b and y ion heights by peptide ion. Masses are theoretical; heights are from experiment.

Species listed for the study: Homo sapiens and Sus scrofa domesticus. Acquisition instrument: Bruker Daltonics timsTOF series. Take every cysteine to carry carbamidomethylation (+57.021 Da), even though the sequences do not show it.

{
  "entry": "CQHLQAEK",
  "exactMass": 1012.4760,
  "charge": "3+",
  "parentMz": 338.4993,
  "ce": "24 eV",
  "peaks": [[270.123,70,"b4 2+"],[276.155,95,"y2"],[363.201,49,"y6 2+"],[426.155,100,"b3"],[475.251,47,"y4"],[539.240,28,"b4"],[588.335,43,"y5"],[667.298,61,"b5"],[725.394,49,"y6"]]
}

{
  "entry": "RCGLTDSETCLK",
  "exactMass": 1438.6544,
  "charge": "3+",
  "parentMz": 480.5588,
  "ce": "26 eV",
  "peaks": [[374.160,55,"b3"],[420.228,71,"y3"],[487.245,100,"b4"],[521.275,98,"y4"],[588.292,59,"b5"],[650.318,18,"y5"],[703.319,62,"b6"],[737.350,85,"y6"],[790.351,50,"b7"],[852.377,58,"y7"],[953.424,32,"y8"]]
}

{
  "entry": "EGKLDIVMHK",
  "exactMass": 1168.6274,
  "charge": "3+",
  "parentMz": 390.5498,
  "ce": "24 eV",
  "peaks": [[284.172,74,"y2"],[415.212,65,"y3"],[428.241,23,"y7 2+"],[428.250,23,"b4"],[512.268,29,"b9 2+"],[514.281,100,"y4"],[520.800,23,"y9 2+"],[543.277,46,"b5"],[627.365,31,"y5"],[742.392,21,"y6"]]
}

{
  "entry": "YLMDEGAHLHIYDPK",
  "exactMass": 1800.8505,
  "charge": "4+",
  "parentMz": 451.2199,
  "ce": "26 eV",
  "peaks": [[244.166,87,"y2"],[277.155,91,"b2"],[511.775,100,"y8 2+"],[522.256,82,"y4"],[575.804,70,"y10 2+"],[640.325,25,"y11 2+"],[697.839,71,"y12 2+"],[772.399,29,"y6"],[780.323,43,"b7"],[1022.542,22,"y8"],[1150.600,52,"y10"]]
}

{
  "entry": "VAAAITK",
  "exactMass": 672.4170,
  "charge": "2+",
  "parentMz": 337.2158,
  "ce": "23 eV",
  "peaks": [[248.160,32,"y2"],[313.187,36,"b4"],[361.245,31,"y3"],[432.282,34,"y4"],[503.319,63,"y5"],[574.356,100,"y6"]]
}

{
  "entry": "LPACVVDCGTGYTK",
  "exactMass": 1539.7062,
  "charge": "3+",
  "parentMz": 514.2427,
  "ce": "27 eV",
  "peaks": [[282.181,59,"b3"],[393.676,81,"y7 2+"],[411.224,60,"y3"],[442.212,57,"b4"],[468.245,100,"y4"],[541.280,85,"b5"],[569.293,79,"y5"],[626.314,75,"y6"],[640.349,33,"b6"],[755.376,48,"b7"],[786.345,66,"y7"],[901.372,83,"y8"]]
}

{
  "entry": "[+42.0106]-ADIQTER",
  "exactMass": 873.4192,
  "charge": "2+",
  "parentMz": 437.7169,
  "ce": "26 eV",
  "peaks": [[229.082,73,"b2"],[304.162,48,"y2"],[342.166,47,"b3"],[405.209,83,"y3"],[533.268,100,"y4"],[646.352,40,"y5"],[761.379,36,"y6"]]
}

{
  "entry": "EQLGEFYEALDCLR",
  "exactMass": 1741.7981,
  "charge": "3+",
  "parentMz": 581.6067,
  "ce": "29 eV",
  "peaks": [[338.676,83,"y5 2+"],[448.234,98,"y3"],[557.257,75,"b5"],[563.261,95,"y4"],[676.345,100,"y5"],[704.325,18,"b6"],[747.382,66,"y6"],[867.388,8,"b7"],[876.424,45,"y7"],[1039.488,22,"y8"]]
}

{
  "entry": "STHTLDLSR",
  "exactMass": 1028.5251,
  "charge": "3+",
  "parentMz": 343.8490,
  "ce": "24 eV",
  "peaks": [[262.151,39,"y2"],[326.146,33,"b3"],[375.235,66,"y3"],[427.194,44,"b4"],[490.262,51,"y4"],[540.278,37,"b5"],[603.346,100,"y5"],[655.305,54,"b6"],[704.394,78,"y6"]]
}

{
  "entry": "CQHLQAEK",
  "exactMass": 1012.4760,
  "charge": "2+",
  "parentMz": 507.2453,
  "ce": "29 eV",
  "peaks": [[276.155,73,"y2"],[347.193,77,"y3"],[426.155,73,"b3"],[475.251,91,"y4"],[588.335,69,"y5"],[667.298,88,"b5"],[725.394,100,"y6"],[738.335,90,"b6"],[867.378,74,"b7"]]
}

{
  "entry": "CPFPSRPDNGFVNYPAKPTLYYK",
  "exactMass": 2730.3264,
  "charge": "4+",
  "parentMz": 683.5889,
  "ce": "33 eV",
  "peaks": [[405.159,48,"b3"],[473.239,69,"y3"],[586.324,64,"y4"],[638.282,100,"b11 2+"],[687.371,55,"y5"],[744.838,62,"b13 2+"],[784.424,59,"y6"],[957.425,9,"b8"],[983.556,45,"y8"],[1080.609,22,"y9"]]
}